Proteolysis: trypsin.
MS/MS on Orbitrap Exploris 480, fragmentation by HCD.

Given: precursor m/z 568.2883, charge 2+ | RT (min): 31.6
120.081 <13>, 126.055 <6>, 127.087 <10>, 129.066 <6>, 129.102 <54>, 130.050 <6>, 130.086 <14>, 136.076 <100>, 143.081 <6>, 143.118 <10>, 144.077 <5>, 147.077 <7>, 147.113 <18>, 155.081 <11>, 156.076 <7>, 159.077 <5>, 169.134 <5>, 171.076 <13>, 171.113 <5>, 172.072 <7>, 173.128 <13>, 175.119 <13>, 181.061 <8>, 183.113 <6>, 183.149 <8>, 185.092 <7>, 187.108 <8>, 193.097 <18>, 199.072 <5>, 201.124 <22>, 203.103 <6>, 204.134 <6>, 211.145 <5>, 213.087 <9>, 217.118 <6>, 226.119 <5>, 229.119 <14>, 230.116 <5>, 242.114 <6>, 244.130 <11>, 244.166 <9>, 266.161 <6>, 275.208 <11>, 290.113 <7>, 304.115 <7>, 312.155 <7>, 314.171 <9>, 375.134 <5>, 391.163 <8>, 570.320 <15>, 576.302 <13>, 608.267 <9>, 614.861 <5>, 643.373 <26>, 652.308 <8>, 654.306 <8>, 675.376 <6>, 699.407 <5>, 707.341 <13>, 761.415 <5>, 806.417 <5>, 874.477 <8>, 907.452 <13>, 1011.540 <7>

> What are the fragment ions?
mz,ion
147.11,y1
608.27,y5
707.34,y6
806.42,y7
907.45,y8
229.12,b2
129.10,y1-H2O
130.09,y1-NH3
217.12,y2-NH3
312.16,b3-H2O
201.12,a2

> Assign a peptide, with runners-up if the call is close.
{"VETVVC[Carbamidomethyl]DVSK": "near certain, 99%"}